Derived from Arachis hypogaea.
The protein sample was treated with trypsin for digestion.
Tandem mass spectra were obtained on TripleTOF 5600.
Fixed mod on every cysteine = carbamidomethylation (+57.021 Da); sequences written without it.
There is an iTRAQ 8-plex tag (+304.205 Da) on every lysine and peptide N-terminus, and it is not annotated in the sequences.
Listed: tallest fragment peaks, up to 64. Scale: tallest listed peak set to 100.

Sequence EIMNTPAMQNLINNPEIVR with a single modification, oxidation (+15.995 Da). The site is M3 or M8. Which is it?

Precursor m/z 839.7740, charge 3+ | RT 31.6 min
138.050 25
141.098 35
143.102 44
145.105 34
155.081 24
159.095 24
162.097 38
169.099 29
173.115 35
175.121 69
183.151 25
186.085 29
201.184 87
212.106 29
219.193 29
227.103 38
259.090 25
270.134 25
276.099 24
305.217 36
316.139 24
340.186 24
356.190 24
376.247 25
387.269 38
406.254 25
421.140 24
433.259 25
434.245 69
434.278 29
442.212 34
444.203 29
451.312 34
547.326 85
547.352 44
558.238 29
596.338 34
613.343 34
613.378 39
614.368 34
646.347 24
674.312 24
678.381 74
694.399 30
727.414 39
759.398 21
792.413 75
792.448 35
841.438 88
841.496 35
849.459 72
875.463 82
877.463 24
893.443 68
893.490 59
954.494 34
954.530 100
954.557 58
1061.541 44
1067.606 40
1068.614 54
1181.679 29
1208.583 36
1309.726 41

b3 at 678.381, b4 at 792.413 and b7 at 1061.541 can be matched with the modification on M8, but not with it on M3. Modified at M8: EIMNTPAM(+15.99)QNLINNPEIVR.

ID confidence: confident
Marked peaks: {"y1 +R": 175.121, "y3 +IV": 387.269, "y5 +PE": 613.378, "y6 +N": 727.414, "y7 +N": 841.438, "y8 +I": 954.530, "y9 +L": 1067.606, "y10 +N": 1181.679, "y11 +Q": 1309.726, "b1 +E": 434.245, "b2 +I": 547.326, "b3 +M": 678.381, "b4 +N": 792.413, "b7 +TPA": 1061.541, "b8 +M(+15.99)": 1208.583, "y5-NH3": 596.338, "y11-H2O++": 646.347, "b5-H2O": 875.463, "a1": 406.254, "internal PEI": 340.186, "internal QNL": 356.190}